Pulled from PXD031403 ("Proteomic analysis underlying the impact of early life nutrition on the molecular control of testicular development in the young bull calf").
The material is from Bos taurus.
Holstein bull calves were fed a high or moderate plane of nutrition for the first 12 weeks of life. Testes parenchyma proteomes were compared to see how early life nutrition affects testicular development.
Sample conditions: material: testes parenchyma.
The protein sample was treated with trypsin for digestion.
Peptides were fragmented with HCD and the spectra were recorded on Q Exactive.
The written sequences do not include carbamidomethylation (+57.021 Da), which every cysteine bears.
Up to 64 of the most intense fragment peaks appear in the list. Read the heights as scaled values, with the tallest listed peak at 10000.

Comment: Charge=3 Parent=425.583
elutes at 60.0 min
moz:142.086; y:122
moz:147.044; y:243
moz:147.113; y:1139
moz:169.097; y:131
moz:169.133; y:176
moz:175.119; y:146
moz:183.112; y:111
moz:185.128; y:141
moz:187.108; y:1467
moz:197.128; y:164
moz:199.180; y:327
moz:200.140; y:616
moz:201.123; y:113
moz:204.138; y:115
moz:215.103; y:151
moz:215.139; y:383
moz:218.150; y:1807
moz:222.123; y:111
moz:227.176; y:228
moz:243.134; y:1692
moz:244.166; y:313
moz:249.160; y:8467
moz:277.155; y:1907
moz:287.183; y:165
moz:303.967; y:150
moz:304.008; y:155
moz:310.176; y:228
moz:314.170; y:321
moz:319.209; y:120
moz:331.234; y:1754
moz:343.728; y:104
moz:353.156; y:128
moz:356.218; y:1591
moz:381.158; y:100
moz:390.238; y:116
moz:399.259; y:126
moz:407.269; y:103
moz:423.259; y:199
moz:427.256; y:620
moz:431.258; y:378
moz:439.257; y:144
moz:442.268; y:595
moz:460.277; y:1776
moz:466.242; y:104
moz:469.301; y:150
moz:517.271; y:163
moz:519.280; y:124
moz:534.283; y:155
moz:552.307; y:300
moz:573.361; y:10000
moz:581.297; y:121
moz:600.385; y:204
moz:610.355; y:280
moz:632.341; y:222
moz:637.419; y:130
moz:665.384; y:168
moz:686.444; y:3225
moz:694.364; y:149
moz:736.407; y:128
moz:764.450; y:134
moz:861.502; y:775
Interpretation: DVAKPVIELYK, 90%
Calculated mass: 1273.7282 Da
Matched intensity: 11%
Bonds covered: 8 of 10
From protein: Adenylate kinase 4, mitochondrial (AK4, Q0VCP1)
Residues: 176-186
Species: Bos taurus
Annotated peaks: 147.113 = y1, 310.176 = y2, 423.259 = y3, 552.307 = y4, 665.384 = y5, 764.450 = y6, 861.502 = y7, 431.258 = y7(2+), 215.103 = b2, 610.355 = b6, 187.108 = a2